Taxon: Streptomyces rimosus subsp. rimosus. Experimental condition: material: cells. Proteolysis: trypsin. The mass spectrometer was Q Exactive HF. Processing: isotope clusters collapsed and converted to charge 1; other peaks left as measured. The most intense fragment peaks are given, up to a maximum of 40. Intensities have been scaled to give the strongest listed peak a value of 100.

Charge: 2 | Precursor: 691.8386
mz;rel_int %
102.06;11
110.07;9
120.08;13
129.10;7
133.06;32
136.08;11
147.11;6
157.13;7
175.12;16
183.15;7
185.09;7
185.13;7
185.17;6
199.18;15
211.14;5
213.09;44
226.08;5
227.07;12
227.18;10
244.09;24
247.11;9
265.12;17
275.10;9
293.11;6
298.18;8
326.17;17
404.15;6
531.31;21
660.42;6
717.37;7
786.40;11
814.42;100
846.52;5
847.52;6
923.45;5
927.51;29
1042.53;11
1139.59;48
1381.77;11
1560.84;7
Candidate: DQPDLPADWVAR
Probability correct: 0.99
Next best: nothing close
Modified residues: none; Precursor error: +0.0 ppm; Explained intensity: 59%; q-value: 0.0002; Protein: Mycocyclosin synthase (SRIMR7_00425, A0ABY3YTG3); Residues: 123-134; Taxon: Streptomyces rimosus
Ion assignments:
814.42,y7
1139.59,y10
213.09,int PD
927.51,y8
244.09,b2
531.31,y4
326.17,int PDL
175.12,y1
227.07,b2-NH3
1042.53,y9
185.09,int PD-CO
183.15,int LP-CO
717.37,y6
226.08,b2-H2O
211.14,int LP